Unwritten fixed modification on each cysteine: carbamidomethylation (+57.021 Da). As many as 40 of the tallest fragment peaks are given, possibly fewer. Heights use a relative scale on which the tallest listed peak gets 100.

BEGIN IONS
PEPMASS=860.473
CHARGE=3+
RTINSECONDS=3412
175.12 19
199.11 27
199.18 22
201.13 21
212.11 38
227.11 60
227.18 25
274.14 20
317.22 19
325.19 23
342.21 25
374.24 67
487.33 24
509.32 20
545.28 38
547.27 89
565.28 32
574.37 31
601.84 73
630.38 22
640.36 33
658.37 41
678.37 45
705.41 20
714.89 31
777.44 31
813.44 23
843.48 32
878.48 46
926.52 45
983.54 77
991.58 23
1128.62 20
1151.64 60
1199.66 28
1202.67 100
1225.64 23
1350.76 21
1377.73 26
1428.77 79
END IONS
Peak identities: 175.12 -> y1 +R | 565.28 -> y4 +W[Oxidation]ST | 678.37 -> y5 +L | 777.44 -> y6 +V | 878.48 -> y7 +T | 991.58 -> y8 +L | 1202.67 -> y10 +PN | 601.84 -> y10^2 | 1428.77 -> y12 +PE | 714.89 -> y12^2 | 813.44 -> b7 | 926.52 -> b8 +L | 983.54 -> b9 +G | 1151.64 -> b11 +PA | 1377.73 -> b13 +PE | 547.27 -> y4-H2O | 274.14 -> y4-H2O^2 | 199.11 -> int(PE-CO) | 201.13 -> int(LS) | 212.11 -> int(PN) | 227.11 -> int(PE) | 325.19 -> int(PNL)
Ranked matches:
1. FLHTLSNLGPAPEPNLTVLW[Oxidation]STR: 0.70
Observed mass: 2578.397 Da

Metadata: Recorded for this sample: material: bacterial cells; medium: meat simulation medium; time: exponential growth phase. The enzyme used for digestion was trypsin. The instrument in this experiment was Q Exactive HF-X; ions were fragmented by HCD.